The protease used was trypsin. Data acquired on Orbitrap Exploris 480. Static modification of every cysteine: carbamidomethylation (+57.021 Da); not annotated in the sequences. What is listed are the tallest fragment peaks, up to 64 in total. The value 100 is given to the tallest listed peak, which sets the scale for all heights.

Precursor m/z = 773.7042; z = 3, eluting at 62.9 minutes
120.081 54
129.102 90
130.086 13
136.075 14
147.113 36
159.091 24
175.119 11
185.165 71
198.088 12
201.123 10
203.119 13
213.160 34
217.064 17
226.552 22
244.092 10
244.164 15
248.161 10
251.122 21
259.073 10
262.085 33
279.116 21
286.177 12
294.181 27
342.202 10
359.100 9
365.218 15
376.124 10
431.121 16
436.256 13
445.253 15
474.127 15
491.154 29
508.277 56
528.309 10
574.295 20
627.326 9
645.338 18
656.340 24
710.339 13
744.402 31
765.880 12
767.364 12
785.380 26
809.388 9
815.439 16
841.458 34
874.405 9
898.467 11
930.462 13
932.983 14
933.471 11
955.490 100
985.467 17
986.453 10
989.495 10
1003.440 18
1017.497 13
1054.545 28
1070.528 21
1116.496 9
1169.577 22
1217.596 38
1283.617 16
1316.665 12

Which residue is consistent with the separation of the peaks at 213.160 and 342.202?
The residue matching the gap of 129.042 is glutamate (E), residue mass 129.043.

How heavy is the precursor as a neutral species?
2318.091 Da; that is (m/z − 1.00728) times 3.

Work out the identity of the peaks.
147.113 is y1, 248.161 is y2, 508.277 is y4, 645.338 is y5, 744.402 is y6, 841.458 is y7, 1070.528 is y9, 1217.596 is y10, 1316.665 is y11, 213.160 is b2, 342.202 is b3, 874.405 is b8, 1003.440 is b9, 129.102 is y1-H2O, 130.086 is y1-NH3, 627.326 is y5-H2O, 185.165 is a2, 244.092 is internal NE, 120.081 is Imm-F, 136.075 is Imm-Y

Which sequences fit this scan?
1) IVEM[+15.9949]GDVNEVFDNPVHPYTK, confident, 99%